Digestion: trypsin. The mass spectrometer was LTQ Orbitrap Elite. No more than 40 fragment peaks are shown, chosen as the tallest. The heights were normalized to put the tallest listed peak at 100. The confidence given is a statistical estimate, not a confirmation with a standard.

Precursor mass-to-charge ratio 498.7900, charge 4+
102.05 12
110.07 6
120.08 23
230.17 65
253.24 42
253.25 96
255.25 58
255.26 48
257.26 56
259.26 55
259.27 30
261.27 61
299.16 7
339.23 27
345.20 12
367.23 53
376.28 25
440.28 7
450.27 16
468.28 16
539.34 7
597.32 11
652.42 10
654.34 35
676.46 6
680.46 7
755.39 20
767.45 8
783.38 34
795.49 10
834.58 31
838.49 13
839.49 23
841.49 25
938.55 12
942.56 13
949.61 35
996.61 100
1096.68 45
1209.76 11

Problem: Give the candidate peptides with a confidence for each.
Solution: [TMT6plex]-HTEGEIFDTK[TMT6plex]K[TMT6plex]
Match confidence: confident

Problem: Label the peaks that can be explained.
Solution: imm(E) at 102.05, imm(H) at 110.07, imm(F) at 120.08, cleaved tag at 230.17, b3^2 at 299.16, a1 at 339.23, b1 at 367.23, y1 at 376.28, a2 at 440.28, b2-H2O at 450.27, b2 at 468.28, b3 at 597.32, b4 at 654.34, a5 at 755.39, b5 at 783.38, y3 at 834.58, y4 at 949.61, y5 at 1096.68, y6 at 1209.76

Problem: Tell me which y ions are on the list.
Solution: y1, y3, y4, y5 and y6.